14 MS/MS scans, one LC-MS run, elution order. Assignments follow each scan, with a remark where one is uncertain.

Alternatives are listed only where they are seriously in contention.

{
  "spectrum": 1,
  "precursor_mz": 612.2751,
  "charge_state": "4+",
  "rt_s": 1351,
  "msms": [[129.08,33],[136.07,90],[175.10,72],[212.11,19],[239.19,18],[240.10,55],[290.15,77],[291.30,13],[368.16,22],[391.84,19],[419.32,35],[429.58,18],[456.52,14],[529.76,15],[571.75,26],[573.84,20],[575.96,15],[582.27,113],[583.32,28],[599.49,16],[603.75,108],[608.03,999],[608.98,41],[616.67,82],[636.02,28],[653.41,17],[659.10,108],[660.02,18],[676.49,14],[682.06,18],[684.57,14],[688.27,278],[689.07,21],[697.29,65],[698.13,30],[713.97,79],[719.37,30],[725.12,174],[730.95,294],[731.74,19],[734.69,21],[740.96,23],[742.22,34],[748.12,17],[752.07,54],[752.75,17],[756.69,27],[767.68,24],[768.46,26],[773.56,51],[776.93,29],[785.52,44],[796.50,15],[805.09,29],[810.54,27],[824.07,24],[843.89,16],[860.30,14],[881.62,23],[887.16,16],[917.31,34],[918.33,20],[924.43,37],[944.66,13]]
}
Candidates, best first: {"QQQSGRDYGRQPQGYDYEDR": "99%"}
Matched intensity: 66%
Observed mass: 2445.071 Da
Fragment annotation: 175.10 [y1], 290.15 [y2], 419.32 [y3], 582.27 [y4], 697.29 [y5], 917.31 [y7], 571.75 [y9²⁺], 636.02 [y10²⁺], 824.07 [y13²⁺], 881.62 [y14²⁺], 659.10 [y16³⁺], 688.27 [y17³⁺], 730.95 [y18³⁺], 240.10 [b2-NH3], 368.16 [b3-NH3], 616.67 [b16-H2O³⁺ or b16-NH3³⁺], 608.03 [prec-H2O⁴⁺], 136.07 [imm. Y], 583.32 [y4 isotope], 698.13 [y5 isotope], 918.33 [y7 isotope]

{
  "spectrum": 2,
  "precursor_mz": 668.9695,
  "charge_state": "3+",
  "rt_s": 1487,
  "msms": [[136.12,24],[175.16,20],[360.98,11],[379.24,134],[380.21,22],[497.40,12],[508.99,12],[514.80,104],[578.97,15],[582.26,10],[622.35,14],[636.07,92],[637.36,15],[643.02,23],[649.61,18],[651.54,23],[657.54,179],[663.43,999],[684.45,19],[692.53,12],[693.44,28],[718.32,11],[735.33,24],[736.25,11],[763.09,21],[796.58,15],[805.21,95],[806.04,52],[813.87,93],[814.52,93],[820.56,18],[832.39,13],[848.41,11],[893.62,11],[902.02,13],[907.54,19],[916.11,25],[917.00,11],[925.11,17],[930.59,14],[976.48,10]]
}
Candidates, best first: {"QGYDRDNYGASRQDFGR": "90%"}
Matched intensity: 70%
Observed mass: 2003.887 Da
Fragment annotation: 379.24 [y3], 636.07 [y11²⁺], 693.44 [y12²⁺], 514.80 [y13³⁺], 735.33 [b6], 813.87 [b14²⁺], 916.11 [b16²⁺], 805.21 [b14-H2O²⁺], 663.43 [prec-H2O³⁺], 136.12 [imm. Y], 380.21 [y3 isotope], 736.25 [b6 isotope]

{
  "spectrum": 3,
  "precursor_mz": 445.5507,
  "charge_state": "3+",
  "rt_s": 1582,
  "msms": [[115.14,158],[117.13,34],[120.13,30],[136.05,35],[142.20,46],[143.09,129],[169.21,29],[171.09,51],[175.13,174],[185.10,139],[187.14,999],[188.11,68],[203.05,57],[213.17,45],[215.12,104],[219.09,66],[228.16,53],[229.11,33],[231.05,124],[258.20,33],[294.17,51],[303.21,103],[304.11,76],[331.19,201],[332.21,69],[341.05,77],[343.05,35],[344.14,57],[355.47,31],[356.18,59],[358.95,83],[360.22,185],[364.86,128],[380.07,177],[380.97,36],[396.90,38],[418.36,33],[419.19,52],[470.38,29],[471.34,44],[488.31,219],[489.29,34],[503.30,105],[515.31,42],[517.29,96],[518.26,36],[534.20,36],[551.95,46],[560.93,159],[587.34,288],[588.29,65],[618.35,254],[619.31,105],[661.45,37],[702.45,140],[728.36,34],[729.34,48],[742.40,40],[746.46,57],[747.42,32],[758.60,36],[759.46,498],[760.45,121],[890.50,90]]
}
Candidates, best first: {"TLDDMGDVQGKR": "99%"}
Matched intensity: 54%
Observed mass: 1333.630 Da
Fragment annotation: 175.13 [y1], 303.21 [y2], 360.22 [y3], 488.31 [y4], 587.34 [y5], 294.17 [y5²⁺], 702.45 [y6], 759.46 [y7], 380.07 [y7²⁺], 890.50 [y8], 503.30 [y9²⁺], 560.93 [y10²⁺], 215.12 [b2], 742.40 [y7-NH3], 187.14 [a2], 489.29 [y4 isotope], 588.29 [y5 isotope], 760.45 [y7 isotope]

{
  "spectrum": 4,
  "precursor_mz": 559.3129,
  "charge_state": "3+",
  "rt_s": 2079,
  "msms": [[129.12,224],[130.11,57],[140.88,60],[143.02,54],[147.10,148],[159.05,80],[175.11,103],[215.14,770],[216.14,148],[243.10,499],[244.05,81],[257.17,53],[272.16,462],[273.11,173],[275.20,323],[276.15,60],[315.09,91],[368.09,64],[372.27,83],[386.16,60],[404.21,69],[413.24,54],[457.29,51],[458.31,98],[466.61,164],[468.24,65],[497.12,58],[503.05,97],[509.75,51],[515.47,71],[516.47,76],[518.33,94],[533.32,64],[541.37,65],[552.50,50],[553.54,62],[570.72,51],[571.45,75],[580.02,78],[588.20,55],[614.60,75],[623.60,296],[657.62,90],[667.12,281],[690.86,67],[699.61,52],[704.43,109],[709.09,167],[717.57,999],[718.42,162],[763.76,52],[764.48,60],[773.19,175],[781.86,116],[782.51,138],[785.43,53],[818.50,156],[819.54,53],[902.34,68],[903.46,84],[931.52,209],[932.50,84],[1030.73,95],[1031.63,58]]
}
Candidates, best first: {"LETSSQVLNSVKDKK": "99%"}
Matched intensity: 56%
Observed mass: 1674.917 Da
Fragment annotation: 147.10 [y1], 275.20 [y2], 518.33 [y4], 704.43 [y6], 818.50 [y7], 931.52 [y8], 466.61 [y8²⁺], 1030.73 [y9], 623.60 [y11²⁺], 667.12 [y12²⁺], 717.57 [y13²⁺], 781.86 [y14²⁺], 243.10 [b2], 129.12 [y1-H2O], 257.17 [y2-H2O], 372.27 [y3-H2O], 457.29 [y8-H2O²⁺], 413.24 [b4-H2O], 215.14 [a2], 819.54 [y7 isotope], 932.50 [y8 isotope], 1031.63 [y9 isotope]

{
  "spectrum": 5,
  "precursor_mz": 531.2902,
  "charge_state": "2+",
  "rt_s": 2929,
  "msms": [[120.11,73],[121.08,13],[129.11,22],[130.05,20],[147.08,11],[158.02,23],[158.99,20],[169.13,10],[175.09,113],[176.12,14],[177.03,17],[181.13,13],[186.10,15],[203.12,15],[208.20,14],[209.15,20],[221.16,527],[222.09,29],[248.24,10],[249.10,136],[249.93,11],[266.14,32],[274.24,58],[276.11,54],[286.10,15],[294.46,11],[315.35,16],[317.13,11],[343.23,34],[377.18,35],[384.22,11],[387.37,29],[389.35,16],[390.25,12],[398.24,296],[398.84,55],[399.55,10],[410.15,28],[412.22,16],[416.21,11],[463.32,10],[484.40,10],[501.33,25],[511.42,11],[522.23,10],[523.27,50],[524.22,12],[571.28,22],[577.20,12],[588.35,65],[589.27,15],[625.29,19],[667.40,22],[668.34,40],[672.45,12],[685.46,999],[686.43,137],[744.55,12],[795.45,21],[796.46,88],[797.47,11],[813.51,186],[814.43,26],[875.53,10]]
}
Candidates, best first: {"TFQPSNLVR": "99%"}
Matched intensity: 81%
Observed mass: 1060.566 Da
Fragment annotation: 175.09 [y1], 274.24 [y2], 387.37 [y3], 501.33 [y4], 588.35 [y5], 685.46 [y6], 343.23 [y6²⁺], 813.51 [y7], 249.10 [b2], 377.18 [b3], 158.02 [y1-NH3], 571.28 [y5-NH3], 667.40 [y6-H2O], 668.34 [y6-NH3], 795.45 [y7-H2O], 796.46 [y7-NH3], 398.24 [y7-H2O²⁺], 221.16 [a2], 120.11 [imm. F], 589.27 [y5 isotope], 686.43 [y6 isotope], 797.47 [y7-NH3 isotope], 814.43 [y7 isotope]

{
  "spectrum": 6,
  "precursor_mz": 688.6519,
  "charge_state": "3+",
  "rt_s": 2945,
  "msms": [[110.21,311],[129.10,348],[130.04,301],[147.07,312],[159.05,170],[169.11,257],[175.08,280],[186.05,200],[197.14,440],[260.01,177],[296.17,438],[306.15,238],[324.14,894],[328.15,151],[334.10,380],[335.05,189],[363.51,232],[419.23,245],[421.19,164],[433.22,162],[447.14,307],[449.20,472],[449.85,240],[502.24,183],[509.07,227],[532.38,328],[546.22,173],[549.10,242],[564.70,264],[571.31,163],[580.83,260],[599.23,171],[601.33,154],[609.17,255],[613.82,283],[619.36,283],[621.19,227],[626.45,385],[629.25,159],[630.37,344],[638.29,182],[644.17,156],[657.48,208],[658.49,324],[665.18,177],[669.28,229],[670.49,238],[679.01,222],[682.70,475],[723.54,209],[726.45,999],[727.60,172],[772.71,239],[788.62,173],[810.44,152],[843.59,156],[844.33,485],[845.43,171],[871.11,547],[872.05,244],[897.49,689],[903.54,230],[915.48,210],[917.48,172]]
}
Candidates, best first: {"EGHPVVWSC[Carbamidomethyl]DPMHGNTIK": "99%"}
Matched intensity: 35%
Observed mass: 2062.934 Da
Fragment annotation: 147.07 [y1], 532.38 [y5], 669.28 [y6], 897.49 [y8], 630.37 [y11²⁺], 723.54 [y12²⁺], 871.11 [y15²⁺], 324.14 [b3], 421.19 [b4], 619.36 [b6], 129.10 [y1-H2O], 169.11 [b2-H2O], 306.15 [b3-H2O], 502.24 [b5-H2O], 601.33 [b6-H2O], 296.17 [a3], 682.70 [prec-H2O³⁺], 110.21 [imm. H]

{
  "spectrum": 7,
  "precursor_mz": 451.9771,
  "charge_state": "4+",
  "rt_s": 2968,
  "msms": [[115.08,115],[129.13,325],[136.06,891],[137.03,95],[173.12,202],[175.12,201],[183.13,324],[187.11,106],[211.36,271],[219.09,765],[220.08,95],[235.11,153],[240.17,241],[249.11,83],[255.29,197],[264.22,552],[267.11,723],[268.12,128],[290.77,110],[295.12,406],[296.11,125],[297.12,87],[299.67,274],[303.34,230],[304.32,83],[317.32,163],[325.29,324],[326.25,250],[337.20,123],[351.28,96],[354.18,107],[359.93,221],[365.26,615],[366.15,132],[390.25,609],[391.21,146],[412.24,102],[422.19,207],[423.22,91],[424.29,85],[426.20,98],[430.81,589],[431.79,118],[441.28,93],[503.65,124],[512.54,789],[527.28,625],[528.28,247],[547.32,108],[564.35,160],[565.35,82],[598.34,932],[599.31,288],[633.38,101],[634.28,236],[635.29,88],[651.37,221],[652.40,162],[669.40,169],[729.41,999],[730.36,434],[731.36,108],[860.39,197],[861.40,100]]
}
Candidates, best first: {"EKPINSIYMMAHSGAR": "99%"}
Matched intensity: 56%
Observed mass: 1803.879 Da
Fragment annotation: 175.12 [y1], 303.34 [y3], 390.25 [y4], 527.28 [y5], 264.22 [y5²⁺], 598.34 [y6], 299.67 [y6²⁺], 729.41 [y7], 365.26 [y7²⁺], 860.39 [y8], 430.81 [y8²⁺], 512.54 [y9²⁺], 240.17 [b2-H2O], 337.20 [b3-H2O], 564.35 [b5-H2O], 651.37 [b6-H2O], 669.40 [b6 or y12²⁺], 136.06 [imm. Y], 391.21 [y4 isotope], 528.28 [y5 isotope], 599.31 [y6 isotope], 730.36 [y7 isotope], 861.40 [y8 isotope]

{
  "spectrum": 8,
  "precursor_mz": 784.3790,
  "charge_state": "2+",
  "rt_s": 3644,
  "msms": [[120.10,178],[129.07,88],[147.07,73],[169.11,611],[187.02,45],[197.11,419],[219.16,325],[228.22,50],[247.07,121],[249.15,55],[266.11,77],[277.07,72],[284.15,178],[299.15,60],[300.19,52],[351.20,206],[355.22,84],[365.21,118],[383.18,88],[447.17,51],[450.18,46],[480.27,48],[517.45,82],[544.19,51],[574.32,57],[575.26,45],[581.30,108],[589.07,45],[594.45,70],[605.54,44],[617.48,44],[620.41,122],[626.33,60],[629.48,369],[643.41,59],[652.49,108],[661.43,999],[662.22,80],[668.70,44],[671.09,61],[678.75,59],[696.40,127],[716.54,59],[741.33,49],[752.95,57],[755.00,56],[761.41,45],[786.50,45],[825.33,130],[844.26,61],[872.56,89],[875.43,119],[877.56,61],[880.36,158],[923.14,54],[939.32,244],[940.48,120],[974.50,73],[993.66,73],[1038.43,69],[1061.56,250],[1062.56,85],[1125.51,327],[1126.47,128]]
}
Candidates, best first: {"FVPVSVNEDMVGM[Oxidation]K": "99%"}
Matched intensity: 47%
Observed mass: 1566.743 Da
Fragment annotation: 147.07 [y1], 351.20 [y3], 450.18 [y4], 581.30 [y5], 696.40 [y6], 825.33 [y7], 939.32 [y8], 1038.43 [y9], 1125.51 [y10], 661.43 [y12²⁺], 247.07 [b2], 629.48 [b6], 872.56 [b8], 129.07 [y1-H2O], 277.07 [y2-NH3], 652.49 [y12-H2O²⁺], 219.16 [a2], 940.48 [y8 isotope], 1126.47 [y10 isotope]

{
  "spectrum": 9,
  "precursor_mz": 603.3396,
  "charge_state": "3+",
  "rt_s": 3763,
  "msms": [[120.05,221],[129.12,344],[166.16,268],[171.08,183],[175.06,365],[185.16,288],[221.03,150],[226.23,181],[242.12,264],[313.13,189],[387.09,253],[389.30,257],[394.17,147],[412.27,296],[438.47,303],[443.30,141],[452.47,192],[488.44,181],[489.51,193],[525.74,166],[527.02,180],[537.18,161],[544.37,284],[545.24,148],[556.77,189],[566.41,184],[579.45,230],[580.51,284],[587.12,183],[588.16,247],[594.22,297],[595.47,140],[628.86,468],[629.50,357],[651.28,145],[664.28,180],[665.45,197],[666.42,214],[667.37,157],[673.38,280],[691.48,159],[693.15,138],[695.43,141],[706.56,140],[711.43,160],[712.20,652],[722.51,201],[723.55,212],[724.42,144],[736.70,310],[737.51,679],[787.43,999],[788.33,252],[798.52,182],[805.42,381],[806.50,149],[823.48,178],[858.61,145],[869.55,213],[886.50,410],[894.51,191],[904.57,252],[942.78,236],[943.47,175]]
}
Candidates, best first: {"VPGAIVGAGTVVNEQQLR": "99%"}
Matched intensity: 26%
Observed mass: 1806.997 Da
Fragment annotation: 175.06 [y1], 544.37 [y4], 673.38 [y5], 787.43 [y6], 886.50 [y7], 665.45 [b8], 722.51 [b9], 823.48 [b10], 412.27 [b10²⁺], 904.57 [b11-H2O], 226.23 [a3], 566.41 [a7], 788.33 [y6 isotope]

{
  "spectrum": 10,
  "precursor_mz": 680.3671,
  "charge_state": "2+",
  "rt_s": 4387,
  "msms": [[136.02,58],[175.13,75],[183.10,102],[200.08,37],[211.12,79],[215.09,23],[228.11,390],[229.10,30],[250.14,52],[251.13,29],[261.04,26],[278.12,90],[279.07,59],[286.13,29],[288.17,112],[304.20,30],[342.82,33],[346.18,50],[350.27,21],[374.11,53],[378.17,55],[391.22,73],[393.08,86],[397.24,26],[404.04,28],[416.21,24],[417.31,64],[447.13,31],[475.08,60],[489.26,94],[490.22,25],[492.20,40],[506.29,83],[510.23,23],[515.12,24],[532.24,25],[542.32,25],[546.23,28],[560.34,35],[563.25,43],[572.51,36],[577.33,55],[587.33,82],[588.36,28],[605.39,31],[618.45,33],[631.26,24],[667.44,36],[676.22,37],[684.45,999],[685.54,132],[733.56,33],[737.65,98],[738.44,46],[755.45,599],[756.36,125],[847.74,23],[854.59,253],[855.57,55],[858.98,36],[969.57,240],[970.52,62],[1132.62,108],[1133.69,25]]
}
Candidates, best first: {"LNYDVAPGLELR": "99%"}
Matched intensity: 71%
Observed mass: 1358.720 Da
Fragment annotation: 175.13 [y1], 288.17 [y2], 417.31 [y3], 684.45 [y6], 342.82 [y6²⁺], 755.45 [y7], 854.59 [y8], 969.57 [y9], 1132.62 [y10], 228.11 [b2], 391.22 [b3], 506.29 [b4], 605.39 [b5], 676.22 [b6], 667.44 [y6-NH3], 211.12 [b2-NH3], 374.11 [b3-NH3], 489.26 [b4-NH3], 200.08 [a2], 577.33 [a5], 587.33 [y5 or b5-H2O], 136.02 [imm. Y], 490.22 [b4-NH3 isotope], 685.54 [y6 isotope], 855.57 [y8 isotope], 970.52 [y9 isotope], 1133.69 [y10 isotope]

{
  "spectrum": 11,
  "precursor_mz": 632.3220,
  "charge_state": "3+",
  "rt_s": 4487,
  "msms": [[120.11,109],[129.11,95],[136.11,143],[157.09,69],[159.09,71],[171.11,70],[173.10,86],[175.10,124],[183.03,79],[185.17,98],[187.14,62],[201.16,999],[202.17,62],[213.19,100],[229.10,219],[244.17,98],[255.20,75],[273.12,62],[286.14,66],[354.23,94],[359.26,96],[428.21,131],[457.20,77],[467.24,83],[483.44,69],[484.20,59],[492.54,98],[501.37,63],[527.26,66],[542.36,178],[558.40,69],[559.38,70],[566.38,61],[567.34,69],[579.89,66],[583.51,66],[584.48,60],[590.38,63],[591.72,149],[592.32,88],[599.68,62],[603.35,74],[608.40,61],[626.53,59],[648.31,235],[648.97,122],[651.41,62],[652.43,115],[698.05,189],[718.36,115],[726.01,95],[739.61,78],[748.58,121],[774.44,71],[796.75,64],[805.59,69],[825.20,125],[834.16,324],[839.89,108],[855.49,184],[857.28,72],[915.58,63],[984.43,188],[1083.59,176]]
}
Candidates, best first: {"DLGNTVLVVEHDEDAIR": "50%", "DLGNTVIVVEHDEDAIR": "50%"}
Observed mass: 1893.944 Da
Fragment annotation (top candidate): 175.10 [y1], 359.26 [y3], 603.35 [y5], 718.36 [y6], 855.49 [y7], 428.21 [y7²⁺], 984.43 [y8], 492.54 [y8²⁺], 1083.59 [y9], 542.36 [y9²⁺], 591.72 [y10²⁺], 648.31 [y11²⁺], 698.05 [y12²⁺], 748.58 [y13²⁺], 805.59 [y14²⁺], 834.16 [y15²⁺], 229.10 [b2], 286.14 [b3], 501.37 [b5], 157.09 [y1-H2O], 201.16 [a2]

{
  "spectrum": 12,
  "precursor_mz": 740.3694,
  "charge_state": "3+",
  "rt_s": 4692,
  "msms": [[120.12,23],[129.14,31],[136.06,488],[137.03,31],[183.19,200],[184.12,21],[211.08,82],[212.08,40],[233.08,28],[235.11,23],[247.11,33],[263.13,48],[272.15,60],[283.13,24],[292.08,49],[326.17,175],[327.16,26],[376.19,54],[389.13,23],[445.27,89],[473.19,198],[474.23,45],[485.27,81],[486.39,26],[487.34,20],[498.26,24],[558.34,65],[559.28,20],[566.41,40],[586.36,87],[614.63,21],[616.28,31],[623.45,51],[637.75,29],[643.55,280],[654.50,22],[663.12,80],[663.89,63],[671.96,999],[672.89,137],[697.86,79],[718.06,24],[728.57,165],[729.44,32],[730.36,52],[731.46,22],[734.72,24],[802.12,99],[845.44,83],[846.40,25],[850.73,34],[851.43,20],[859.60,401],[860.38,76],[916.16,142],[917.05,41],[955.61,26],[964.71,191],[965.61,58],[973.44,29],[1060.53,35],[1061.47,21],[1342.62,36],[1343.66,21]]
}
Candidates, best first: {"GAYPIDFIPNASKDNMGGVPR": "99%"}
Matched intensity: 64%
Observed mass: 2218.086 Da
Fragment annotation: 272.15 [y2], 485.27 [y5], 616.28 [y6], 730.36 [y7], 845.44 [y8], 973.44 [y9], 1060.53 [y10], 566.41 [y11²⁺], 623.45 [y12²⁺], 1342.62 [y13], 671.96 [y13²⁺], 728.57 [y14²⁺], 802.12 [y15²⁺], 859.60 [y16²⁺], 964.71 [y18²⁺], 643.55 [y18³⁺], 129.14 [b2], 292.08 [b3], 389.13 [b4], 663.12 [y13-H2O²⁺ or y13-NH3²⁺], 916.16 [y17²⁺ or b18-H2O²⁺], 120.12 [imm. F], 136.06 [imm. Y], 486.39 [y5 isotope], 731.46 [y7 isotope], 846.40 [y8 isotope], 1061.47 [y10 isotope], 1343.66 [y13 isotope]

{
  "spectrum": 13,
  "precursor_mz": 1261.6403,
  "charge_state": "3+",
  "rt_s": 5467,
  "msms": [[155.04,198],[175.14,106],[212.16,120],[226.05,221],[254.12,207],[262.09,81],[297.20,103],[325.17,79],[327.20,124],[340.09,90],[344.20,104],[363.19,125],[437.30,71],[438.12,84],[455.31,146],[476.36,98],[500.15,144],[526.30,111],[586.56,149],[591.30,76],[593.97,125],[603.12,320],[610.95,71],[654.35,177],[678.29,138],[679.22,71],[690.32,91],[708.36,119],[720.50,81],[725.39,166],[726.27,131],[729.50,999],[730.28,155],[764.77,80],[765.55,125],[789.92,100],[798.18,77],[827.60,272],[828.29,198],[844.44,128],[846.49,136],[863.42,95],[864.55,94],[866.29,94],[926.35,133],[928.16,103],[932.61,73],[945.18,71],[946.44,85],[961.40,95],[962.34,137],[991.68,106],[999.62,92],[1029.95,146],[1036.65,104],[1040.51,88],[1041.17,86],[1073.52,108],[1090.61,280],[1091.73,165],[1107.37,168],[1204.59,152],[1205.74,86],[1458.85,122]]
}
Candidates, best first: {"VFPNGAGGYVQPEITAPQTQAQAPGVPASSALSDLTSR": "99%"}
Matched intensity: 39%
Observed mass: 3781.899 Da
Fragment annotation: 175.14 [y1], 262.09 [y2], 363.19 [y3], 476.36 [y4], 591.30 [y5], 678.29 [y6], 1036.65 [y10], 1107.37 [y11], 1204.59 [y12], 603.12 [y12²⁺], 729.50 [y15²⁺], 344.20 [b3], 863.42 [b9], 962.34 [b10], 1090.61 [b11], 844.44 [y8-H2O], 932.61 [y9-NH3], 1073.52 [b11-NH3], 679.22 [y6 isotope], 1205.74 [y12 isotope]

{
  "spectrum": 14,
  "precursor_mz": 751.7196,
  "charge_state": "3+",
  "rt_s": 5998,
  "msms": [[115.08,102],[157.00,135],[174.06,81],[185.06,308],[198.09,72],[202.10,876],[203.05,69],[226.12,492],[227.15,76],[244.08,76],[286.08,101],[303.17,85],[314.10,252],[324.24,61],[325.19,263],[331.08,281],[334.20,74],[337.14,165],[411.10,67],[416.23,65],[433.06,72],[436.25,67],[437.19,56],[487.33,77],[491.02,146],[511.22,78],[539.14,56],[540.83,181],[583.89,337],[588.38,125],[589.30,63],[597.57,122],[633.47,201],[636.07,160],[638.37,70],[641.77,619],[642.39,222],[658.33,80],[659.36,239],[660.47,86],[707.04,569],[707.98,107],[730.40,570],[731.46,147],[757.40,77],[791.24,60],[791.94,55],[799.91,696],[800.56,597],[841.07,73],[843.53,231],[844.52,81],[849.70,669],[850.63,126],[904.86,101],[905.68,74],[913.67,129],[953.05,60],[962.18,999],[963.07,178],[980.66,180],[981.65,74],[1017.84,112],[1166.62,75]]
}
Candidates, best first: {"SNEPQVWFVGEHLAATALQR": "99%"}
Matched intensity: 69%
Observed mass: 2252.137 Da
Fragment annotation: 303.17 [y2], 416.23 [y3], 487.33 [y4], 244.08 [y4²⁺], 588.38 [y5], 659.36 [y6], 730.40 [y7], 843.53 [y8], 980.66 [y9], 491.02 [y9²⁺], 1166.62 [y11], 583.89 [y11²⁺], 633.47 [y12²⁺], 707.04 [y13²⁺], 799.91 [y14²⁺], 849.70 [y15²⁺], 913.67 [y16²⁺], 962.18 [y17²⁺], 641.77 [y17³⁺], 202.10 [b2], 331.08 [b3], 642.39 [y6-NH3], 953.05 [y17-H2O²⁺], 185.06 [b2-NH3], 314.10 [b3-NH3], 411.10 [b4-NH3], 539.14 [b5-NH3], 638.37 [b6-NH3], 174.06 [a2], 589.30 [y5 isotope], 660.47 [y6 isotope], 731.46 [y7 isotope], 844.52 [y8 isotope], 981.65 [y9 isotope]

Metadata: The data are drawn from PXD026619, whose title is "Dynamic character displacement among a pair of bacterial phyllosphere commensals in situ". Species listed for the study: Rhizobium sp. Leaf68 and Sphingomonas sp. Leaf257. Proteolysis was carried out with trypsin. Fragment spectra were generated by HCD and measured on Orbitrap Fusion. Fragment m/z values are accurate only to about 0.5.